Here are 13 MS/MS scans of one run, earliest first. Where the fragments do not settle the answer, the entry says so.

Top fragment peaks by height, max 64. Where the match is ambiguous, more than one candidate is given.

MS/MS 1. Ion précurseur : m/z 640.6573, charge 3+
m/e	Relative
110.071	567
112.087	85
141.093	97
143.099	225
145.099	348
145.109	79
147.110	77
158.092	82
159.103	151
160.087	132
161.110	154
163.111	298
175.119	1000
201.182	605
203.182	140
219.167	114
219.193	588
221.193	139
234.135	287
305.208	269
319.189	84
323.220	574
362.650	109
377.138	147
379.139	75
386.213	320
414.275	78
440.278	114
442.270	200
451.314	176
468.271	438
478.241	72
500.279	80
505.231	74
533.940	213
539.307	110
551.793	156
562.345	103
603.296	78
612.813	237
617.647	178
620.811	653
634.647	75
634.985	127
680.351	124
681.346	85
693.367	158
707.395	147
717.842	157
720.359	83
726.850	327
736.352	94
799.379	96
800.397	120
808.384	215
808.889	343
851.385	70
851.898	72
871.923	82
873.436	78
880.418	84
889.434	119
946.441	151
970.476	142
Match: (+304.21)-YPDNRP(+15.99)HGYPLDR, probability 55%; else (+304.21)-YPDNRPH(+15.99)GYPLDR, probability 15%; else anything else, probability 30%
These differ only in where the modification sits.
Fragment assignments for the leading candidate: {"imm. H": 110.071, "imm. R-17": 112.087, "y1-17": 158.092, "y1": 175.119, "a1": 440.278, "b1": 468.271, "y4": 500.279, "y10^2": 620.811, "prec-18^3": 634.647, "prec-17^3": 634.985, "b3": 680.351, "y12-18^2": 717.842, "y6": 720.359, "y12^2": 726.850, "b12^2": 873.436, "y8": 970.476}

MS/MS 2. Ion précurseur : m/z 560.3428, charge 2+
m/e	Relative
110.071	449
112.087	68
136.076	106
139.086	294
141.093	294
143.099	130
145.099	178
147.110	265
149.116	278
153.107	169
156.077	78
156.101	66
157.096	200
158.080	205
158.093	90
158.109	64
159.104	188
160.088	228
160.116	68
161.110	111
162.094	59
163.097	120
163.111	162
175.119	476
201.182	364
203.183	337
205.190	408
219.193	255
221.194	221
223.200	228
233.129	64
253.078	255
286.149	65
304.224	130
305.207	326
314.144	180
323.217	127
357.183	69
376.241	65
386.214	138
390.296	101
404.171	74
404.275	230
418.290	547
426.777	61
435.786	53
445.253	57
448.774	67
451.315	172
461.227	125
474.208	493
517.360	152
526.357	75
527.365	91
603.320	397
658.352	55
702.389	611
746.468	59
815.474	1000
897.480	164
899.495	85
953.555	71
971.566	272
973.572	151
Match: (+304.21)-LVGTAAGAR, probability 99%
Monoisotopic mass: 1118.6715 Da
From protein: Gamma-interferon-inducible lysosomal thiol reductase (C7M84_018780, A0A423SGN1)
Organism: Penaeus vannamei
Stretches of unproven order: G3-T4, A6-A8
Fragment assignments: {"imm. R-17": 112.087, "y1-17": 158.093, "y1": 175.119, "y3-17": 286.149, "y4-17": 357.183, "a1": 390.296, "b1": 418.290, "y5": 445.253, "b2": 517.360, "y7": 603.320, "y8": 702.389, "b5": 746.468}

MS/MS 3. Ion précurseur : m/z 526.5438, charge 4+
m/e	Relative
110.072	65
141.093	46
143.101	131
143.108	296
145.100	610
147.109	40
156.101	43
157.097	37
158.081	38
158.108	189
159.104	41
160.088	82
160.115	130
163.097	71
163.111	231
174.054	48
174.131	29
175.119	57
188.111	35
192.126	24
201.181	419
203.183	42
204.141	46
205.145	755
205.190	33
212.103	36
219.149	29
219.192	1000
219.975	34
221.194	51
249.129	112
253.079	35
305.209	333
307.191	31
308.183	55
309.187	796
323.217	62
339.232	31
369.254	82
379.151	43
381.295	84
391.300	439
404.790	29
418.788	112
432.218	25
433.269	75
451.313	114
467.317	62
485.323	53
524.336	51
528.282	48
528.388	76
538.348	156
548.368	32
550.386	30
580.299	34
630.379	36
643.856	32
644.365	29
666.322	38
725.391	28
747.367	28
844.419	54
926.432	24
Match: (+304.21)-K(+304.21)VPNPDPSEVEAGR, probability 60%; else anything else, probability 40%
Fragment assignments: {"y1": 175.119, "intact tag": 305.209, "b1^2": 369.254, "b2^2": 418.788, "y4": 432.218, "b3^2": 467.317, "b4^2": 524.336, "b6^2": 630.379, "y7": 747.367, "y8": 844.419}

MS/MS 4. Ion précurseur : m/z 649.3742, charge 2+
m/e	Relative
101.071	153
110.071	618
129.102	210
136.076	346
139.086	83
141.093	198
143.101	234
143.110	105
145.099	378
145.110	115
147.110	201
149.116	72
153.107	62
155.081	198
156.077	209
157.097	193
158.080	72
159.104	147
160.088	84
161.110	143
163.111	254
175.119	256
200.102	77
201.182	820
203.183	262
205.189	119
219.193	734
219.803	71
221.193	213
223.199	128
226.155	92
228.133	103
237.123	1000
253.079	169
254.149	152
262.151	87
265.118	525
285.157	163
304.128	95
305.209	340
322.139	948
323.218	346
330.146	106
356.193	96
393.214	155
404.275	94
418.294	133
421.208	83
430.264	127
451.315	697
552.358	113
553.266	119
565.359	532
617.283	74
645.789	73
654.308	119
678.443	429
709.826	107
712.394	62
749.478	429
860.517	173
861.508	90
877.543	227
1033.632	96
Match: TYGVQALNK(+304.21), probability 99%
Monoisotopic mass: 1296.7345 Da
Stretches of unproven order: T1-Y2
Fragment assignments: {"imm. Q": 101.071, "imm. Y": 136.076, "a2": 237.123, "b2": 265.118, "internal GVQ": 285.157, "b3-18": 304.128, "b3": 322.139, "internal GVQA": 356.193, "a4": 393.214, "b4": 421.208, "y1": 451.315, "y2": 565.359, "y3": 678.443, "y4": 749.478, "y5-17": 860.517, "y5": 877.543, "y7": 1033.632}

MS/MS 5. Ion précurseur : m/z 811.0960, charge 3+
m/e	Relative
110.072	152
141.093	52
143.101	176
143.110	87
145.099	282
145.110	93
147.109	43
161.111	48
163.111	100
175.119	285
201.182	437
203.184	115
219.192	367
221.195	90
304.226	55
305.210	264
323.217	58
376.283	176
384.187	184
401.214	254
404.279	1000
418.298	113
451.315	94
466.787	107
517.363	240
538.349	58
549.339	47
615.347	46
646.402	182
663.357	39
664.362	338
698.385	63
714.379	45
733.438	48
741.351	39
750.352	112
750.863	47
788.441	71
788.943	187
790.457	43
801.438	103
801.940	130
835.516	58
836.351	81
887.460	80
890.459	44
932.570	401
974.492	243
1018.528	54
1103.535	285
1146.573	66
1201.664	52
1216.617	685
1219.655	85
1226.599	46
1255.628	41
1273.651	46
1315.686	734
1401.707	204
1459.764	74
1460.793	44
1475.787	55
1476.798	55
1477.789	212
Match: (+304.21)-IEDPEQQHTDPPTVSK(+304.21) as its M+2 isotope, probability 35%; else anything else, probability 65%
Fragment assignments: {"imm. H": 110.072, "intact tag": 305.210, "b1": 418.298, "y1": 451.315, "y6^2": 466.787, "y2": 538.349, "y10-18^2": 698.385, "y5": 835.516, "y6": 932.570}

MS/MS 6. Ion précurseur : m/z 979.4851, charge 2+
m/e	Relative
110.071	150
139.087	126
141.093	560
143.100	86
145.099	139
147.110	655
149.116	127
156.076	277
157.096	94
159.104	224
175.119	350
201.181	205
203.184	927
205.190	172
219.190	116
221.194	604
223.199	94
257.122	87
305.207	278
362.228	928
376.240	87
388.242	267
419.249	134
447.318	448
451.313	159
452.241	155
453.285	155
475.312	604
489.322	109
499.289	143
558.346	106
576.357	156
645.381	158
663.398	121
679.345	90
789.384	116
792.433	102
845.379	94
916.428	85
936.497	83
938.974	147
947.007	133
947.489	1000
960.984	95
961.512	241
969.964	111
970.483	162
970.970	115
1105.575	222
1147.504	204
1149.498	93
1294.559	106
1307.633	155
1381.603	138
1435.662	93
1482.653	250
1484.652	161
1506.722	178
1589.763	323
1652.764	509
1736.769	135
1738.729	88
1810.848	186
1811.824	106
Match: (+304.21)-M(+15.99)AQSDANQINNLYR, probability 75%; else anything else, probability 25%
Fragment assignments: {"y1": 175.119, "b1": 452.241, "y5": 679.345, "y6": 792.433, "prec-64^2": 947.489, "prec-18^2": 970.483, "prec-17^2": 970.970, "y9": 1105.575, "b8-17": 1149.498, "y11": 1307.633, "y13": 1506.722}

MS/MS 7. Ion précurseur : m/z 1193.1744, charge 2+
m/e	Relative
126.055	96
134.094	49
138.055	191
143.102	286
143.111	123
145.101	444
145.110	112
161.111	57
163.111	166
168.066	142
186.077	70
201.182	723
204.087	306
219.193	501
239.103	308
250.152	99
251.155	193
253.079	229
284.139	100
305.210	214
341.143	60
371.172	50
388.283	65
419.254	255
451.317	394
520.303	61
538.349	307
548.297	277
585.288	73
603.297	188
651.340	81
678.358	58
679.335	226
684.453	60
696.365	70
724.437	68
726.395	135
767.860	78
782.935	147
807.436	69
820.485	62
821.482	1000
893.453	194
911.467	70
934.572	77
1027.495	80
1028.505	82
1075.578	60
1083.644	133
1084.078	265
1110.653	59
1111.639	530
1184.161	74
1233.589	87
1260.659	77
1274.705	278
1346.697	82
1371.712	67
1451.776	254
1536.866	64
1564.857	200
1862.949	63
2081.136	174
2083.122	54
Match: (+304.21)-NEMK(+304.21)PENIPWSK(+304.21), probability 99%
Monoisotopic mass: 2384.3290 Da
Stretches of unproven order: P5-N7
Fragment assignments: {"intact tag": 305.210, "internal PEN": 341.143, "internal PWS": 371.172, "b1": 419.254, "y1": 451.317, "a2": 520.303, "y2": 538.349, "b2": 548.297, "a3": 651.340, "b3": 679.335, "y3": 724.437, "b7^2": 726.395, "b8^2": 782.935, "y4": 821.482, "y5": 934.572, "a4": 1083.644, "b4": 1111.639, "prec-18^2": 1184.161, "y8": 1274.705, "b7": 1451.776, "a8": 1536.866, "b8": 1564.857}

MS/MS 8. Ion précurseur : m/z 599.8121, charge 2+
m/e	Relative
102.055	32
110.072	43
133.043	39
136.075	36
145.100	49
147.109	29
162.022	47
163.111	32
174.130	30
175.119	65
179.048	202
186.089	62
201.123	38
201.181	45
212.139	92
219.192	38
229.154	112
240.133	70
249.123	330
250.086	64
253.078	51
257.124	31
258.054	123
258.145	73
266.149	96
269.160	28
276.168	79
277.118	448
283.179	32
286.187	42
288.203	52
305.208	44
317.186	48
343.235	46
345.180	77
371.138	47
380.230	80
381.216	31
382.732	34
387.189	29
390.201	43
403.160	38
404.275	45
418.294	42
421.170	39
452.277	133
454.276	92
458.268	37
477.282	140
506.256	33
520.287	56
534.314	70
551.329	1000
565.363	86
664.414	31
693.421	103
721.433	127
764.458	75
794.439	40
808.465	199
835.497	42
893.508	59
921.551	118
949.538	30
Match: (+304.21)-FLQAANAC(+57.02), probability 90%
Monoisotopic mass: 1197.6119 Da
Stretches of unproven order: none
Fragment assignments: {"imm. C(cam)": 133.043, "y1": 179.048, "y2": 250.086, "b1": 452.277, "b2": 565.363, "b3": 693.421, "b4": 764.458, "b5": 835.497, "b6": 949.538}

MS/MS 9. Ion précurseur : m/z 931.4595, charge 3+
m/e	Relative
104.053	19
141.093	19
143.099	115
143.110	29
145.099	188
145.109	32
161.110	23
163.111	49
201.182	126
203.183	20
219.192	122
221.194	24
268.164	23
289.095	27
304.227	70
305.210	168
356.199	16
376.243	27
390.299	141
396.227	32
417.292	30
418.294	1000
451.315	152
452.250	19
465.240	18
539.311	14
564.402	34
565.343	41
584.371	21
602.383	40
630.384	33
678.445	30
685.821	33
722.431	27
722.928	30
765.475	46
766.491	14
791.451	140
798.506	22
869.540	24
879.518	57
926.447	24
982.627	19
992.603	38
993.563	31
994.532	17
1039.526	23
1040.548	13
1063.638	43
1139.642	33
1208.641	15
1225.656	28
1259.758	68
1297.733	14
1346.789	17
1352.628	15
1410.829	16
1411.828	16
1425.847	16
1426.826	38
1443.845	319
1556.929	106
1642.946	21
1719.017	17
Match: (+304.21)-AYGQSDIEDSMIC(+57.02)AGVPEGGK(+304.21), probability 85%; else anything else, probability 15%
Monoisotopic mass: 2791.3618 Da
Stretches of unproven order: G3-D6, E8-V16, P17-G20
Fragment assignments: {"imm. M": 104.053, "intact tag": 305.210, "b1": 376.243, "y5^2": 396.227, "y1": 451.315, "b2": 539.311, "y5": 791.451, "b6": 926.447, "b7": 1039.526, "b10-18": 1352.628}

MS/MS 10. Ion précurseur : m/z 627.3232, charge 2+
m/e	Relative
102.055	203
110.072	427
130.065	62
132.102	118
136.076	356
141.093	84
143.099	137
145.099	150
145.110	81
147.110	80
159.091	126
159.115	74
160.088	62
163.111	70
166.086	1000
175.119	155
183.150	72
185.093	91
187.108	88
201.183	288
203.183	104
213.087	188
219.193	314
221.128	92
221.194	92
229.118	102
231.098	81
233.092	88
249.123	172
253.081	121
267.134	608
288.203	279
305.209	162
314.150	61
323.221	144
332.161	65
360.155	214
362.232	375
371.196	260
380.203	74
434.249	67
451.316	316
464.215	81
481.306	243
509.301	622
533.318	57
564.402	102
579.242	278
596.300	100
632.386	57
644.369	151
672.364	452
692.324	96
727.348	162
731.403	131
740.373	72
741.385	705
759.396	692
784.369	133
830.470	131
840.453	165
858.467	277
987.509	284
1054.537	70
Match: (+304.21)-GFYSVETF, probability 99%
Monoisotopic mass: 1252.6283 Da
From protein: Serine/threonine-protein phosphatase (C7M84_000574, A0A3R7PY34)
Organism: Penaeus vannamei
Stretches of unproven order: none
Fragment assignments: {"imm. E": 102.055, "imm. Y": 136.076, "y1": 166.086, "internal SV": 187.108, "internal ET-18": 213.087, "internal VE": 229.118, "internal ET": 231.098, "y2-18": 249.123, "y2": 267.134, "b1": 362.232, "a2": 481.306, "b2": 509.301, "a3": 644.369, "b3": 672.364, "a4": 731.403, "b4-18": 741.385, "b4": 759.396, "a5": 830.470, "b5-18": 840.453, "b5": 858.467, "b6": 987.509}

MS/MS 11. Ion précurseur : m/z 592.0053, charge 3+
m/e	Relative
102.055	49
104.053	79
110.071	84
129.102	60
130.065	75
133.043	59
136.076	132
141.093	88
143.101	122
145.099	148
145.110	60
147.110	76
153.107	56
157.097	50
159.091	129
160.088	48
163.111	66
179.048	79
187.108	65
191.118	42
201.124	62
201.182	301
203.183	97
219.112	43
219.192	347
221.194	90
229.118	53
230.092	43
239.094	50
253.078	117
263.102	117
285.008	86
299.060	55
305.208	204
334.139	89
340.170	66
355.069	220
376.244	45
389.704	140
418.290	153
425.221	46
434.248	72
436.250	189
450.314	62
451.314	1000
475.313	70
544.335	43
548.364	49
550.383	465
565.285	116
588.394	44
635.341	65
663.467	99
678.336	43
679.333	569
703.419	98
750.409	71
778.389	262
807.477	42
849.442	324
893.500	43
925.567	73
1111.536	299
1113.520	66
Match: (+304.21)-MENVAFDLVK(+304.21), probability 99%
Monoisotopic mass: 1772.9956 Da
From protein: Putative polypeptide N-acetylgalactosaminyltransferase 10 (C7M84_002651, A0A423TQA2)
Organism: Penaeus vannamei
Stretches of unproven order: F6-D7
Fragment assignments: {"imm. E": 102.055, "imm. M": 104.053, "intact tag": 305.208, "internal AFD": 334.139, "b1": 436.250, "y1": 451.314, "y2": 550.383, "b2": 565.285, "y3": 663.467, "b3": 679.333, "a4": 750.409, "b4": 778.389, "b5": 849.442, "y5": 925.567, "b7": 1111.536}

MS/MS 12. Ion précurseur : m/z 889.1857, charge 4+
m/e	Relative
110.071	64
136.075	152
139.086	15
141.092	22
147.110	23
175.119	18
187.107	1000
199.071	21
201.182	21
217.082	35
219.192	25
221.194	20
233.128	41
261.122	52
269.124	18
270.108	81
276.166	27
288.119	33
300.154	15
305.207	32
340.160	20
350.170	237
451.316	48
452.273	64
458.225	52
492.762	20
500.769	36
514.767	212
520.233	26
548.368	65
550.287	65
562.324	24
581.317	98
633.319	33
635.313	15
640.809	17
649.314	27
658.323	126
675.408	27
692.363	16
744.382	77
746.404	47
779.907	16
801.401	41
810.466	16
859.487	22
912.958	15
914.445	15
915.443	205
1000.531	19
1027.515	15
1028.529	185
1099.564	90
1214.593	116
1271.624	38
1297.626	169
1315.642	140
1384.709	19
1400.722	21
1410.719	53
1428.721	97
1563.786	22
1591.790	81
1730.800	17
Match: (+304.21)-WAIHNGIFGWAHEPAGGADENC(+57.02)LLLDETR, probability 90%
Monoisotopic mass: 3552.7151 Da
Stretches of unproven order: W1-A2, H4-E13, P14-C22, D26-E27
Fragment assignments: {"imm. H": 110.071, "y1": 175.119, "y2": 276.166, "y4": 520.233, "b2": 562.324, "y5": 633.319, "b3": 675.408, "y6": 746.404, "y7": 859.487, "y16": 1730.800}

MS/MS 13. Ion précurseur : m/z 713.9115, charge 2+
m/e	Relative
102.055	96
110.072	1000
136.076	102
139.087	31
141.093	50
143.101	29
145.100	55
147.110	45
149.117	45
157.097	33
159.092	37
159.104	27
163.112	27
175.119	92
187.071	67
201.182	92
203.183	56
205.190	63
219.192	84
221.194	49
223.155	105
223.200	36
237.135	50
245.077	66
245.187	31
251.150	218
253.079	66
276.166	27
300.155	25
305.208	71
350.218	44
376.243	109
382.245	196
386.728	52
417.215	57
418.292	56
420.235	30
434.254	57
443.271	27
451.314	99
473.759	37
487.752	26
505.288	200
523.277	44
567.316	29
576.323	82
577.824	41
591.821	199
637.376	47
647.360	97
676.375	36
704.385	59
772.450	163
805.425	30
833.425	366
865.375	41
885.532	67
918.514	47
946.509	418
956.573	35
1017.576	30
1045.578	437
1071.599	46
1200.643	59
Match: (+304.21)-AEAAGELVHLL, probability 99%
Monoisotopic mass: 1425.8134 Da
From protein: Sphingomyelin phosphodiesterase (C7M84_010763, A0A423T323)
Organism: Penaeus vannamei
Stretches of unproven order: none
Fragment assignments: {"imm. E": 102.055, "imm. H": 110.072, "internal GE": 187.071, "internal HL-28": 223.155, "internal VH": 237.135, "y2": 245.187, "internal HL": 251.150, "internal GEL": 300.155, "intact tag": 305.208, "internal LVH": 350.218, "b1": 376.243, "y3": 382.245, "b2": 505.288, "b3": 576.323, "b9^2": 591.821, "b4": 647.360, "b5": 704.385, "a6": 805.425, "b6": 833.425, "a7": 918.514, "b7": 946.509, "a8": 1017.576, "b8": 1045.578}

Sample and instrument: Species sampled: Penaeus vannamei. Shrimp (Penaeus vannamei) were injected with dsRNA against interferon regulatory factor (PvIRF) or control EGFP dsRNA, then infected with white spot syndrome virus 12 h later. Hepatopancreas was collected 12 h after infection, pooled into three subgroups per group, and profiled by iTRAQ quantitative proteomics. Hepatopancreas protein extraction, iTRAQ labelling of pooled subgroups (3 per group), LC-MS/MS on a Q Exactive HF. The sample: material: hepatopancreas; treatment: white spot syndrome virus infection; time: 12 h post infection. The peptides result from digestion with trypsin. Measured on Q Exactive HF.